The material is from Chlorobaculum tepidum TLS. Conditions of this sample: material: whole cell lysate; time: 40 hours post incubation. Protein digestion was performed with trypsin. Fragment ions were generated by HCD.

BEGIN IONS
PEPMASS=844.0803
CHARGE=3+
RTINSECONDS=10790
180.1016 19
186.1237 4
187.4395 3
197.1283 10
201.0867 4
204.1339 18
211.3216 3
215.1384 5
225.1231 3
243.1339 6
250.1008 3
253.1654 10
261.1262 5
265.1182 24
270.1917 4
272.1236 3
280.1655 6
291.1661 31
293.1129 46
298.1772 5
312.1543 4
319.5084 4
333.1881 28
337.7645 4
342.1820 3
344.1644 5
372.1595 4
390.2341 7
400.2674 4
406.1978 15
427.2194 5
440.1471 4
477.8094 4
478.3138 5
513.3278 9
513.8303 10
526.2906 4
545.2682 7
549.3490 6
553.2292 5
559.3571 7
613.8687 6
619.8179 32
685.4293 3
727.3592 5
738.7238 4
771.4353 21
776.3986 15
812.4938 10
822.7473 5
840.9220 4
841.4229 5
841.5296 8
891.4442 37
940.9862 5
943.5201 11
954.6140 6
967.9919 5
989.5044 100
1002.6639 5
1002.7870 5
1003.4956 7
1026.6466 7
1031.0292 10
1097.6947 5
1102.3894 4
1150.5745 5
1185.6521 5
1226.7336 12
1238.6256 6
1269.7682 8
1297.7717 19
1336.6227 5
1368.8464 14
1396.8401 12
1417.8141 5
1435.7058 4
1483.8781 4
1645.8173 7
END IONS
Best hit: YEIM[Oxidation]PVTEVVDAFFATRPDASR
Match probability: 0.90
Mods: oxidation on M4
Monoisotopic mass: 2529.2210 Da
Share of listed intensity explained: 52%
Backbone bonds with an ion: 10 of 21
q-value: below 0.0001
From protein: NH(3)-dependent NAD(+) synthetase (nadE, Q8KEX2)
Location: 88-109
Species: Chlorobaculum tepidum
Neutral mass: 2529.219 Da
Residues whose order the peaks leave open: Y1-E2, V9-D11, A12-R17, P18-D19, A20-R22
Peak identities:
- internal-PV, 197.13
- internal-EI-CO, 215.14
- internal-EI-H2O, 225.12
- internal-EI, 243.13
- internal-IM[Oxidation], 261.13
- a2, 265.12
- internal-PVT-H2O, 280.17
- b2, 293.11
- internal-PVT, 298.18
- y3, 333.19
- y6-H2O²⁺, 342.18
- internal-M[Oxidation]PV, 344.16
- b3, 406.20
- internal-PVTE, 427.22
- internal-PVTEV, 526.29
- y5, 545.27
- b4, 553.23
- y11²⁺, 619.82
- y14²⁺, 776.40
- p-CH4SO³⁺, 822.75
- y15²⁺, 840.92
- y15²⁺ iso1, 841.42
- y16²⁺, 891.44
- y17²⁺, 940.99
- y18²⁺, 989.50
- y9-NH3, 1003.50
- y10-NH3, 1150.57
- y11, 1238.63
- y12-NH3, 1336.62
- y13-NH3, 1435.71